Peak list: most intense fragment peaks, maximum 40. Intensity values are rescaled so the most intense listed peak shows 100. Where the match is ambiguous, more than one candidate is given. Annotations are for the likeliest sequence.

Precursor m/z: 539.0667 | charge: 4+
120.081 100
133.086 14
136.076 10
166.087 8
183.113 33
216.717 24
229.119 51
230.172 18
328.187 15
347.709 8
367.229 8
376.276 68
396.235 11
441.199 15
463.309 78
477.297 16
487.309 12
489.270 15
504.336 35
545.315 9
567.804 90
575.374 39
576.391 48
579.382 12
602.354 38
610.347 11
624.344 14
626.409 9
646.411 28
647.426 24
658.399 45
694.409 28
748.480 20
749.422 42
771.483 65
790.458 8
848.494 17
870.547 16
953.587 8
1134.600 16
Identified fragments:
y1	376.28
y2	504.34
y3	575.37
y4	646.41
b1	367.23
b3	579.38
b4	694.41
b4(2+)	347.71
b5(2+)	396.24
b8	1134.60
b8(2+)	567.80
b9(2+)	624.34
y2-17	487.31
internal-ID	229.12
internal-LVD	328.19
internal-DPID	441.20
internal-DIFL	489.27
Imm-F	120.08
intact tag	230.17
Sequence: (tmt)-HLVDPIDDIFLAAQK(tmt) [99%]
PTMs: a TMT 6/10/11-plex tag on the N-terminus and a TMT 6/10/11-plex tag on K15
Formula: C94[13C]8H163N21[15N]2O27
Mass error: +3.7 ppm
Intensity explained: 52%
Bonds covered: 10 of 14
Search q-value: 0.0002
Residues whose order the peaks leave open: L2-V3, I6-D8, F10-L11

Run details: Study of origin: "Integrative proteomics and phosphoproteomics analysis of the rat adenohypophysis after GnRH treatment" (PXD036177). Organism(s): Rattus norvegicus. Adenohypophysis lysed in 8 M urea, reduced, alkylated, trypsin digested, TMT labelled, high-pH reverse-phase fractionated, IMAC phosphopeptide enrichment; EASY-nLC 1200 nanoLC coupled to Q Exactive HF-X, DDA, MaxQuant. Experimental condition: material: adenohypophysis; multiplexed conditions: negative control and GnRH (gonadorelin) treated. Digested with trypsin. MS2 fragmentation method: HCD.